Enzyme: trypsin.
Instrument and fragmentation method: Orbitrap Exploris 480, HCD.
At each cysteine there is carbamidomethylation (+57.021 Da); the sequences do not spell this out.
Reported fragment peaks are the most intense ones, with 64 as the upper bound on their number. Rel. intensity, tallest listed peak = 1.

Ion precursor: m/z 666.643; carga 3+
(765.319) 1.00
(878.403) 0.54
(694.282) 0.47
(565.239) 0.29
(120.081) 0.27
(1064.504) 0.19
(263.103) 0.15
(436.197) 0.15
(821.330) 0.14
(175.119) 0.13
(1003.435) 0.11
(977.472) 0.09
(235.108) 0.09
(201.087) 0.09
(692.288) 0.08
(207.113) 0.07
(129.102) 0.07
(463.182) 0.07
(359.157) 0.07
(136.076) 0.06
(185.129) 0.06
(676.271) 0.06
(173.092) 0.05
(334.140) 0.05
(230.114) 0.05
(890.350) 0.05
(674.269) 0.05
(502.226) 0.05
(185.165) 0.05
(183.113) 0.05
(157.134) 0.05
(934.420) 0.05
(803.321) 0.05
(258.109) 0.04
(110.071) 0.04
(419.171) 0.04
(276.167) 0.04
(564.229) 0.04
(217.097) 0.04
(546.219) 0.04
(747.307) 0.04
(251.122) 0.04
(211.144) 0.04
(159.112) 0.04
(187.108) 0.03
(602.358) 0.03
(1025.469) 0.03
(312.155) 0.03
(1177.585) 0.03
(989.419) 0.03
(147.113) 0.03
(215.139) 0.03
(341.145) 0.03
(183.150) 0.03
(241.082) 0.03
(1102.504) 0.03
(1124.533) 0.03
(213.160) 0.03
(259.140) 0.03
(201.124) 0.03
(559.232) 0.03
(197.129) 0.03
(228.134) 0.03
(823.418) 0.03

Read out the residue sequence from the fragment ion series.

Precursor record: m/z 666.643 | charge 3+ | neutral mass 1996.907 Da.

y ladder from the C-terminus, baseline water + proton = 19.018:
y1 175.119: +156.101 = R
y2 276.167: +101.048 = T
y3 436.197: +160.030 = C(+57.02)
y4 565.239: +129.042 = E
y5 694.282: +129.043 = E
y6 765.319: +71.037 = A
y7 878.403: +113.084 = L/I
y8 977.472: +99.069 = V
y9 1064.504: +87.032 = S
y10 1177.585: +113.081 = L/I
Taking the last y ion from MH+ leaves 820.33 = an unresolved gap

Beginning at a proton (1.007), read the b ions from the N-terminus:
b2 263.103: +262.096 = a gap consistent with D + F, or M + M
b3 334.140: +71.037 = A
b4 463.182: +129.042 = E
b5 564.229: +101.047 = T
b6 692.288: +128.059 = Q
b7 821.330: +129.042 = E
b8 934.420: +113.090 = L/I

Together the steps give <262.096>AETQELSVLAEECTR, with each open stretch written as its mass. Each L may be isoleucine.

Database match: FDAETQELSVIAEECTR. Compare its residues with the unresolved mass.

FD accounts for the 262.096 gap (calc. 262.095).
Its calculated mass is 1996.905 Da, and the precursor gives 1996.907.

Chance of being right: 99%
Marked peaks: 120.081 -> F immonium; 157.134 -> internal IA-CO; 159.112 -> internal SV-CO; 173.092 -> internal AE-CO; 175.119 -> y1; 183.113 -> internal LS-H2O; 185.129 -> internal IA; 185.165 -> internal VI-CO; 187.108 -> internal SV; 201.087 -> internal AE; 201.124 -> internal LS; 213.160 -> internal VI; 230.114 -> internal TQ; 235.108 -> a2; 258.109 -> internal QE; 259.140 -> y2-NH3; 263.103 -> b2; 276.167 -> y2; 334.140 -> b3; 341.145 -> internal ETQ-H2O; 359.157 -> internal ETQ; 419.171 -> y3-NH3; 436.197 -> y3; 463.182 -> b4; 546.219 -> b5-H2O; 564.229 -> b5; 565.239 -> y4; 676.271 -> y5-H2O; 692.288 -> b6; 694.282 -> y5; 747.307 -> y6-H2O; 765.319 -> y6; 803.321 -> b7-H2O; 821.330 -> b7; 878.403 -> y7; 934.420 -> b8; 977.472 -> y8; 1003.435 -> b9-H2O; 1064.504 -> y9; 1102.504 -> b10-H2O; 1177.585 -> y10